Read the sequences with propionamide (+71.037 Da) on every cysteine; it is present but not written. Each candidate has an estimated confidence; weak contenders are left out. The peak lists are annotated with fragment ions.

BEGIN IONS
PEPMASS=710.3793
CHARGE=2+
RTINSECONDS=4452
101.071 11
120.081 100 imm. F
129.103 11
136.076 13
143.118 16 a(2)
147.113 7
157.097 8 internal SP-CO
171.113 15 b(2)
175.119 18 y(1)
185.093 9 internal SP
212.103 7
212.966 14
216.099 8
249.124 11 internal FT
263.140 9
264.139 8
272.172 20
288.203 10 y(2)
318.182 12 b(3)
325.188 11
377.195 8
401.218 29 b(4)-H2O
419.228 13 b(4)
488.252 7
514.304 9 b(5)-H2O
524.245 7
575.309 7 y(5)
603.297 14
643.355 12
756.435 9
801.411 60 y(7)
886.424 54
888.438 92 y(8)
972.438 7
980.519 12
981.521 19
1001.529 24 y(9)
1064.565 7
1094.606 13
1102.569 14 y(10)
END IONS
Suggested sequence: GLFTISPETGEIR
Match confidence: 0.99
Alternatives: nothing close
Chemical formula: C63H102N16O21 | Monoisotopic mass: 1418.7405 Da | Precursor error: +2.5 ppm | Explained intensity: 61% | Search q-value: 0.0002 | From protein: Protocadherin 1 (PCDH1, A0AAA9SN71) | Protein positions: 553-565 | Taxon: Bos taurus

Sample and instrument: Sampled organism(s): Bos taurus. The protein sample was treated with trypsin for digestion. The experiment used Q Exactive HF as its mass spectrometer.